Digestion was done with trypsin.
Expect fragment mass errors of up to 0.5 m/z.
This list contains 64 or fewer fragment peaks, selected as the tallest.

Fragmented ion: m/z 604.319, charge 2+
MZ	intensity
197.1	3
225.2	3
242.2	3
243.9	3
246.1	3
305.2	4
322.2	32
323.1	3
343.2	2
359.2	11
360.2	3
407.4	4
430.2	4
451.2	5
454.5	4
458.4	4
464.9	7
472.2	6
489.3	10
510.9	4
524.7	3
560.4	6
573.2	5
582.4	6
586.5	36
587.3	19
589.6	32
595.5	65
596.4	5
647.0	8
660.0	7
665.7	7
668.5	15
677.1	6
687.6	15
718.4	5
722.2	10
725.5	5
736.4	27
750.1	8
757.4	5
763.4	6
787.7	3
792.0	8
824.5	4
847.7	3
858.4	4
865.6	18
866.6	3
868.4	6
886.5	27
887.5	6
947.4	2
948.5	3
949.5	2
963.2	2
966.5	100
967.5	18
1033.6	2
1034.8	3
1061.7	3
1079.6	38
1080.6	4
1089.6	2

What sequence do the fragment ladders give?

Charge 2+ and m/z 604.319 put the neutral mass of the precursor at 1206.623 Da.

y ions in order from the C-terminus, measured from water plus a proton (19.018):
y2 322.2: +303.2 = tentatively F + R, or M(+15.99) + R, order unknown
y3 451.2: +129.0 = E
y 736.4: +285.2 = tentatively E + R, or V + W, order unknown
y 865.6: +129.2 = E
y 966.5: +100.9 = T
y 1079.6: +113.1 = L/I
Gap from the last y ion to MH+: 128.0 = K/Q

We read the b series from the N-terminus, starting from a proton (1.007):
b2 242.2: +241.2 = tentatively K/Q + L/I, order unknown
b3 343.2: +101.0 = T
b4 472.2: +129.0 = E
b 757.4: +285.2 = tentatively E + R, or V + W, order unknown
b 886.5: +129.1 = E
b 1033.6: +147.1 = F
From the last b ion to the whole peptide (MH+ - H2O): 156.0 = R

Reading, N- to C-terminus: (K/Q)LTE[gap 285.2]EFR (unresolved stretches are given as masses). Each L may be isoleucine.

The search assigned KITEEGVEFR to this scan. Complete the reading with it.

Gap 285.2 -> EGV (285.132)
Total: 1206.624 Da calculated, 1206.623 Da from the precursor.

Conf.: high
Assignments: {"b2-NH3": 225.2, "b2": 242.2, "y2-NH3": 305.2, "y2": 322.2, "b3": 343.2, "y3": 451.2, "b4": 472.2, "precursor-H2O++": 595.5, "y6-H2O": 718.4, "y6": 736.4, "b7": 757.4, "y7": 865.6, "y7 M+1": 866.6, "b8-H2O": 868.4, "b8": 886.5, "b8 M+1": 887.5, "y8-H2O": 948.5, "y8": 966.5, "y8 M+1": 967.5, "b9": 1033.6, "y9": 1079.6, "y9 M+1": 1080.6}